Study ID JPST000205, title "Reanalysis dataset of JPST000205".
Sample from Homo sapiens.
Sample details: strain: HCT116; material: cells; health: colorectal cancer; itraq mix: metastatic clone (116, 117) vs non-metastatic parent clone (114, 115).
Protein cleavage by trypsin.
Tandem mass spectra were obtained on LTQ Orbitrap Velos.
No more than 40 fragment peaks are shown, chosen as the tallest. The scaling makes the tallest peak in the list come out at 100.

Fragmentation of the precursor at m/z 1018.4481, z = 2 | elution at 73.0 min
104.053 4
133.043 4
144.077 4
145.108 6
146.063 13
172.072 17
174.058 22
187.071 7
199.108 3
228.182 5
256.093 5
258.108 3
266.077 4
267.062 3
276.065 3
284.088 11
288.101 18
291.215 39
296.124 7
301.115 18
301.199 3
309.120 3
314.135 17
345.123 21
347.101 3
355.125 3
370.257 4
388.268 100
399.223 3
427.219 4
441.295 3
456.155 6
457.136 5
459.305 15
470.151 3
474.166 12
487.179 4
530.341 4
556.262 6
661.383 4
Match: [Acetyl]-MNGEADC[Carbamidomethyl]PTDLEMAAPK[iTRAQ4plex] (near certain, 99%)
Mods: acetylation on the N-terminus, carbamidomethylation on C7 and an iTRAQ 4-plex tag on K17; Molecular formula: C80[13C]3H134N21[15N]O31S3; Monoisotopic mass: 2034.8818 Da; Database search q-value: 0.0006; Organism: Homo sapiens; Precursor neutral mass: 2034.882 Da; Stretches of unproven order: A5-E12
Fragment ions: 291.22 is y1 +K[iTRAQ4plex]; 388.27 is y2 +P; 459.31 is y3 +A; 530.34 is y4 +A; 661.38 is y5 +M; 174.06 is b1 +[Acetyl]-M; 288.10 is b2 +N; 345.12 is b3 +G; 474.17 is b4 +E; 370.26 is y2-H2O; 441.30 is y3-H2O; 456.16 is b4-H2O; 457.14 is b4-NH3; 146.06 is a1; 144.08 is int NG-CO; 172.07 is int NG; 187.07 is int GE; 199.11 is int PT; 258.11 is int GEA; 276.07 is int DC[Carbamidomethyl]; 296.12 is int PTD-H2O; 301.12 is int NGE; 314.14 is int PTD; 347.10 is int ADC[Carbamidomethyl]; 427.22 is int PTDL; 556.26 is int PTDLE; 104.05 is immonium M; 133.04 is immonium C(cam); 145.11 is whole tag